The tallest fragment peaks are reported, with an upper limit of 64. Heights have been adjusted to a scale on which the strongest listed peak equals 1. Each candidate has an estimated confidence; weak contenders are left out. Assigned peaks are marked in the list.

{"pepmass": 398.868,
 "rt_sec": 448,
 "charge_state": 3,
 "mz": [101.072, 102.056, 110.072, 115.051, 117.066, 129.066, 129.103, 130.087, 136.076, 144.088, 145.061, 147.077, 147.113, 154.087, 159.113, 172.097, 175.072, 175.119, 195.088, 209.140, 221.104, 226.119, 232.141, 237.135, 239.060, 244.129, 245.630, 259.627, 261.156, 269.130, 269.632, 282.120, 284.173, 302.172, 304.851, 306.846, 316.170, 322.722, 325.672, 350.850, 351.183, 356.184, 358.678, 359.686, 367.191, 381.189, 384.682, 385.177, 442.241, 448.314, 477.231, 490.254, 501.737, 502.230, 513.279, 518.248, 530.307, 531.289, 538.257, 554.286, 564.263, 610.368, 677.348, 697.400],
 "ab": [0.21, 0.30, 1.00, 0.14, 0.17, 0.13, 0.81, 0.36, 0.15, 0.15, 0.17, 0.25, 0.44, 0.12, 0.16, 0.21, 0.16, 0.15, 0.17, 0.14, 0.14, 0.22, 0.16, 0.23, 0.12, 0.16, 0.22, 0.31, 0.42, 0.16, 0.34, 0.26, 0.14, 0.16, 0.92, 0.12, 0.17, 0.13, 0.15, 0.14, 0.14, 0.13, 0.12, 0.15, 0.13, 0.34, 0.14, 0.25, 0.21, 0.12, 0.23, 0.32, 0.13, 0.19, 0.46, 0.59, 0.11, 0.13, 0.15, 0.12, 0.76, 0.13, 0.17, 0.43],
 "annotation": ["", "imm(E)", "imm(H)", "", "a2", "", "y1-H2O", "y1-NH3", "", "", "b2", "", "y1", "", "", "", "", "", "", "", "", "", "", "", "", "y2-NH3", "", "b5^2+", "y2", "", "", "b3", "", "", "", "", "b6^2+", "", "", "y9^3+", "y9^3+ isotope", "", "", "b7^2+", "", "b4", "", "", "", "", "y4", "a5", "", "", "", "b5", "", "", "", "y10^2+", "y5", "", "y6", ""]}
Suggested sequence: SGHVHLSSENK [confident]
Mods: none | Molecular formula: C49H79N17O18 | Monoisotopic mass: 1193.5789 Da | Taxon: Homo sapiens

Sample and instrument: Species sampled: Homo sapiens. Experimental condition: material: blood plasma. The fragments were produced by HCD.